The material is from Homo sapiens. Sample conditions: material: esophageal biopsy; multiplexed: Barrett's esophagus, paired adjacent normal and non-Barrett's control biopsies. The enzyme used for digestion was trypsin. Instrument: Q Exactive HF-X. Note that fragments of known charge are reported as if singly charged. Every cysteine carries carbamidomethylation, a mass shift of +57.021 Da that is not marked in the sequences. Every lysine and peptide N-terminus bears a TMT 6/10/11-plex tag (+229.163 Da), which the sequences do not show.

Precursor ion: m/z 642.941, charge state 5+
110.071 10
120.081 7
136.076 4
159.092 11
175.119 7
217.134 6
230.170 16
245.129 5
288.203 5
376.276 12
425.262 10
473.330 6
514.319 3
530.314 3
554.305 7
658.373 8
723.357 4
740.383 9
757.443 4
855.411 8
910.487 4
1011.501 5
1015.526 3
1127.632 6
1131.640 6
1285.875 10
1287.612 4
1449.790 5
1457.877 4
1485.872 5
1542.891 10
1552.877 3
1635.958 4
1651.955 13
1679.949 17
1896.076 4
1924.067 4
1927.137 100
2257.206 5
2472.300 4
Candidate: IGNSGVEEIKGHPFFEGVDWEHIR
Assignment confidence: 99%
Could also be: -
Bond coverage: 16 of 23; Organism: Homo sapiens; Observed mass: 3209.669 Da; Order not fixed by the main ion series: I1-N3, S4-G5, I9-K10, P13-F14, F15-E16
Fragment matches:
m/z 110.071: Imm-H
m/z 120.081: Imm-F
m/z 159.092: Imm-W
m/z 175.119: y(1)
m/z 217.134: int PF-CO
m/z 230.170: whole tag
m/z 245.129: int PF
m/z 288.203: y(2)
m/z 425.262: y(3)
m/z 514.319: b(3)
m/z 554.305: y(4)
m/z 658.373: b(5)
m/z 723.357: y(5)-NH3
m/z 740.383: y(5)
m/z 757.443: b(6)
m/z 855.411: y(6)
m/z 1011.501: y(8)
m/z 1015.526: b(8)
m/z 1287.612: y(10)
m/z 1457.877: a(10)
m/z 1485.872: b(10)
m/z 1542.891: b(11)
m/z 1651.955: a(12)
m/z 1679.949: b(12)
m/z 1896.076: a(14)
m/z 1924.067: b(14)
m/z 2257.206: b(17)